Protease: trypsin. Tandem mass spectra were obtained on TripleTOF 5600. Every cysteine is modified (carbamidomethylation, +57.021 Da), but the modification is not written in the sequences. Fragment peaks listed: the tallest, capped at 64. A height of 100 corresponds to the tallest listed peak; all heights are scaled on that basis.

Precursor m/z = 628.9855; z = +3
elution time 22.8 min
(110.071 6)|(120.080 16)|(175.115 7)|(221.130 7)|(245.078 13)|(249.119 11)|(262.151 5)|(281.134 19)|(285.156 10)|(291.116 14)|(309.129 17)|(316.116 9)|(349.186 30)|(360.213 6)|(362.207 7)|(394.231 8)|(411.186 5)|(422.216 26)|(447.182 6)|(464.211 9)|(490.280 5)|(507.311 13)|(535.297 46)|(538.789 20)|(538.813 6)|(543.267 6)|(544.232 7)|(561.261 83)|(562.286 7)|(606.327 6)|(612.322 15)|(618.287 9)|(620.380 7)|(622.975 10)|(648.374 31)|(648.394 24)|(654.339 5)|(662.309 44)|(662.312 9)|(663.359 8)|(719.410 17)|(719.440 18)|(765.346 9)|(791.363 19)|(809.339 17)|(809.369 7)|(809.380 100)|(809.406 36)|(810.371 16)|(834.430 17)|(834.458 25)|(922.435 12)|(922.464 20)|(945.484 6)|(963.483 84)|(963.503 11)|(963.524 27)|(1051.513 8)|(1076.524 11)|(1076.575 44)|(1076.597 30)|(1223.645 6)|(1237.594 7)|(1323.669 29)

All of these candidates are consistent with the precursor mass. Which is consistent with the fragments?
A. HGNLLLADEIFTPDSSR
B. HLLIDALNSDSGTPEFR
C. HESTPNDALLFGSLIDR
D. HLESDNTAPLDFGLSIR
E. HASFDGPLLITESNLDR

Answer: A

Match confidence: near certain
Fragment ions: y2 +SR 262.151; y3 +S 349.186; y4 +D 464.211; y5 +P 561.261; y5++ 281.134; y6 +T 662.309; y7 +F 809.380; y8 +I 922.464; y9 +E 1051.513; y11 +AD 1237.594; b3 +HGN 309.129; b4 +L 422.216; b5 +L 535.297; b6 +L 648.374; b7 +A 719.410; b7++ 360.213; b8 +D 834.458; b9 +E 963.483; b10 +I 1076.575; b10++ 538.789; b11 +F 1223.645; b11++ 612.322; y4-NH3 447.182; y5-NH3 544.232; y7-H2O 791.363; b3-H2O 291.116; b9-H2O 945.484; b12-NH3++ 654.339; parent-H2O+++ 622.975; int DE 245.078; int GNL 285.156; int ADE 316.116; int IFT 362.207; immonium H 110.071; immonium F 120.080